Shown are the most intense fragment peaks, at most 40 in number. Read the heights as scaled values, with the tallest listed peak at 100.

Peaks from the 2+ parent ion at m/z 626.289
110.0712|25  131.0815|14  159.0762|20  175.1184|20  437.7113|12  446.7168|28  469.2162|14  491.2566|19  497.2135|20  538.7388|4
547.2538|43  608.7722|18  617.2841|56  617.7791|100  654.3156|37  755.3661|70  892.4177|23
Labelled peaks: {"175.1184": "y1 +R", "491.2566": "y4 +STQ", "654.3156": "y5 +Y", "755.3661": "y6 +T", "892.4177": "y7 +H", "446.7168": "y7++", "547.2538": "y9++ +SN", "159.0762": "b2 +SA", "497.2135": "b5 +SNH", "437.7113": "y7-H2O++", "538.7388": "y9-NH3++", "131.0815": "a2", "469.2162": "a5", "617.2841": "parent-H2O++", "617.7791": "parent-NH3++", "110.0712": "imm H"}
Peptide call: SASNHTYSTQR (0.99)
Calculated monoisotopic mass: 1250.5640 Da | Bond coverage: 6 of 10 | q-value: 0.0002 | Protein's organism: Pseudomonas putida | Measured neutral mass: 1250.563 Da | Residues whose order the peaks leave open: S1-A2, S3-N4, S8-Q10

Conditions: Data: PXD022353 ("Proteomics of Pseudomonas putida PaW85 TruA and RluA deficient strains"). Sample: Pseudomonas putida KT2440. Experimental condition: strain: PaW85 (KT2440 isogenic); material: whole cells; genotype: wild type; medium: M9 glucose + casamino acids; time: mid-log phase. The enzyme used for digestion was trypsin. Source instrument: LTQ Orbitrap XL.